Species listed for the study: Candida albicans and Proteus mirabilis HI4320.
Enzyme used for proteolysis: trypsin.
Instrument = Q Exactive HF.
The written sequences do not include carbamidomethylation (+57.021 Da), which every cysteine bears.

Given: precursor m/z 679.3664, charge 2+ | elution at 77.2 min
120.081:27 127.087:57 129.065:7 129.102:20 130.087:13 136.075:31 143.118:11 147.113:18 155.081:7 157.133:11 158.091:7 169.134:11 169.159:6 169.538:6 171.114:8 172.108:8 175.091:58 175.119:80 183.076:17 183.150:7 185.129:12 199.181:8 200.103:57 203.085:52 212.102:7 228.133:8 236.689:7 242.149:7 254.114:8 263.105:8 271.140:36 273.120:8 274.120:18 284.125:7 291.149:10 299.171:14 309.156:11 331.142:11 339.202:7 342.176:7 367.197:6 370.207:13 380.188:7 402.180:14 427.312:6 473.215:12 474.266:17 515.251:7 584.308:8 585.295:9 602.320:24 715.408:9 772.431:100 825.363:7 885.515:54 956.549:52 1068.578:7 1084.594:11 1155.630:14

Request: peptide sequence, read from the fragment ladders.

At charge 2+, a precursor m/z of 679.3664 gives a neutral mass of 1356.718 Da.

Beginning at water plus a proton (19.018), read the y ions from the C-terminus:
y1 175.119: +156.101 = R
y? 474.266: +299.147 = a gap consistent with L/I + W
y? 602.320: +128.054 = Q
y? 715.408: +113.088 = L/I
y? 772.431: +57.023 = G
y? 885.515: +113.084 = L/I
y? 956.549: +71.034 = A
y? 1084.594: +128.045 = Q
y? 1155.630: +71.036 = A
The last y ion falls 202.10 short of MH+, which corresponds to a gap consistent with A + M, or T + T

In the b series, reading runs from the N-terminus and begins at a proton (1.007):
b2 203.085: +202.078 = a gap consistent with A + M, or D + S, or T + T
b3 274.120: +71.035 = A
b4 402.180: +128.060 = Q
b5 473.215: +71.035 = A
b? 1068.578: +595.363 = a gap that this step does not resolve
Subtract the last b ion from the whole peptide (MH+, less water): 271.14 = a gap consistent with D + R

Given the precursor mass, the b ion at 1068.578 and the y ion at 474.266 break bonds that are 184.11 apart: a gap consistent with A + L/I
Given the precursor mass, the b ion at 1068.578 and the y ion at 175.119 break bonds that are 115.04 apart: D

These singly charged ions give only part of the sequence: [202.078]AQALGLQ[184.11]DR. L = Leu or Ile.

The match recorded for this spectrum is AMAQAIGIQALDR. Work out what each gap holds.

The gap of 202.078 is AM, calculated 202.078.
The gap of 184.11 is AL, calculated 184.121.
The whole peptide comes to 1356.718 Da, against 1356.718 measured.

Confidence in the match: confident
Peak identities: 143.118 (int IG-CO), 157.133 (int AI-CO), 158.091 (y1-NH3), 171.114 (int IG), 172.108 (int AQ-CO), 175.091 (a2), 175.119 (y1), 185.129 (int AI), 200.103 (int AQ), 203.085 (b2), 242.149 (int IQ), 271.140 (int AQA), 273.120 (y2-NH3), 274.120 (b3), 299.171 (int GIQ), 331.142 (int MAQ), 370.207 (int QAIG), 402.180 (b4), 473.215 (b5), 474.266 (y4), 584.308 (y5-H2O), 585.295 (y5-NH3), 602.320 (y5), 715.408 (y6), 772.431 (y7), 885.515 (y8), 956.549 (y9), 1068.578 (b11), 1084.594 (y10), 1155.630 (y11)